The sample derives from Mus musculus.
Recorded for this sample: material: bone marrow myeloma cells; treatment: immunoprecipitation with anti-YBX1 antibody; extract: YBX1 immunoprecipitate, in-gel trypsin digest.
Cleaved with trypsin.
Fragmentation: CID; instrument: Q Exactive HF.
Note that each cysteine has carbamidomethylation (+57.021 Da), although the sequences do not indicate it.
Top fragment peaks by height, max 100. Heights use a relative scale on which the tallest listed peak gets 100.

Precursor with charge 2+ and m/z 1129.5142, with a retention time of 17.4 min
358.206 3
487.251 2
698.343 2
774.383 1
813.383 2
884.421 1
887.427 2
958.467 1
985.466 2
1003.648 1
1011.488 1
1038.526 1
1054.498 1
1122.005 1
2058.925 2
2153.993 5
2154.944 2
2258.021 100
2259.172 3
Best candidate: AQGGDGVLDATGEEANTNAENPK
Assignment confidence: 90%
Modified residues: none
Molecular formula: C90H144N28O40
Calculated monoisotopic mass: 2257.0095 Da
Precursor mass error: +1.9 ppm
Protein: Putative ATP-dependent RNA helicase DHX57 (Dhx57, Q6P5D3)
Position in protein: 1191-1213
Protein's organism: Mus musculus
Precursor neutral mass: 2257.014 Da
Order not fixed by the main ion series: A1-Q2, G3-L8, G12-E14, N16-A19, N21-K23
Peak identities:
y3+: 358.21
y4+: 487.25
b8+: 698.34
b9+: 813.38
b10+: 884.42
y8+: 887.43
y9+: 958.47
b11+: 985.47
y21+: 2058.93
p+: 2258.02